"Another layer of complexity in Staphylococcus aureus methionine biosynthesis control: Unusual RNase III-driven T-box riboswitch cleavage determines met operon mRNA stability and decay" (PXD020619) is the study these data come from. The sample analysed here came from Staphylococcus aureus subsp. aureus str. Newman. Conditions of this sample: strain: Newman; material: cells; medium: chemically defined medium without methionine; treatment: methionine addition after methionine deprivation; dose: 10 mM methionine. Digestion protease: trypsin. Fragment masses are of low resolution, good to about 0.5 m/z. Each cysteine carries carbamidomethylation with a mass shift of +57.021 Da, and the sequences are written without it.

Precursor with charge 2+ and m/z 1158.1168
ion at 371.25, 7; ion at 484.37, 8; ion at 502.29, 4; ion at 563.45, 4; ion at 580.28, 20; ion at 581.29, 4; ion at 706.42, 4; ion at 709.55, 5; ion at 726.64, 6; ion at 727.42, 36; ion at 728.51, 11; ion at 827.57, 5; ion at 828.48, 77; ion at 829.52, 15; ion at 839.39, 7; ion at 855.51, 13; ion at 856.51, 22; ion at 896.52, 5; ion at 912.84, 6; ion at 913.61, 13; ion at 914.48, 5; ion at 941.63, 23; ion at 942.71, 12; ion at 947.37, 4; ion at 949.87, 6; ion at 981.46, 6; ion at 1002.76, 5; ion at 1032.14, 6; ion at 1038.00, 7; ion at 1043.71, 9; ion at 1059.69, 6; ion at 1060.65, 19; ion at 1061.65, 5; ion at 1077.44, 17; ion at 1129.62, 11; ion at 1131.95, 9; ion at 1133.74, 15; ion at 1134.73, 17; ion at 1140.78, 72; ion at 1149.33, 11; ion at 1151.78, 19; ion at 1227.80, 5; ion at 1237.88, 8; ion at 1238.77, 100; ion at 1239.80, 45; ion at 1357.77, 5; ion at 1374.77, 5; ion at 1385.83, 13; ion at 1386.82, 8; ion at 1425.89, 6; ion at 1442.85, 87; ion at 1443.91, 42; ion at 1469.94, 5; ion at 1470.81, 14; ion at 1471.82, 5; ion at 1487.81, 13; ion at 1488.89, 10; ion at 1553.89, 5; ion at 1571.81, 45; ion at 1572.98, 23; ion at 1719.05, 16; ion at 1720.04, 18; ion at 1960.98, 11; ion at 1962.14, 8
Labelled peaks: y3 371.25 | y4 484.37 | b5-NH3 580.28 | b5-NH3 13C 581.29 | y6-H2O 709.55 | y6 727.42 | y6 13C 728.51 | y7 828.48 | y7 13C 829.52 | b7-H2O 855.51 | b7-NH3 856.51 | b8-NH3 913.61 | b8-NH3 13C 914.48 | y8 941.63 | y8 13C 942.71 | b9-H2O 1059.69 | b9-NH3 1060.65 | b9-NH3 13C 1061.65 | b9 1077.44 | y10-H2O 1133.74 | y10-NH3 1134.73 | precursor-H2O 2+ 1149.33 | y10 1151.78 | y11 1238.77 | y11 13C 1239.80 | b12-NH3 1357.77 | b12 1374.77 | y12 1385.83 | y12 13C 1386.82 | y13-NH3 1425.89 | y13 1442.85 | y13 13C 1443.91 | b13-H2O 1469.94 | b13-NH3 1470.81 | b13-NH3 13C 1471.82 | b13 1487.81 | b13 13C 1488.89 | y14-H2O 1553.89 | y14 1571.81 | y14 13C 1572.98 | y15 1719.05 | y15 13C 1720.04 | y17 1960.98 | y17 13C 1962.14
ID: QLLNQFEGFSPLITNEIVSR[Label:13C(6)15N(4)], 0.99
Modifications: a heavy SILAC label on R20
Chemical formula: C98[13C]6H165N23[15N]4O32
Calculated monoisotopic mass: 2314.2197 Da
Error: -0.3 ppm
Taxon: Staphylococcus aureus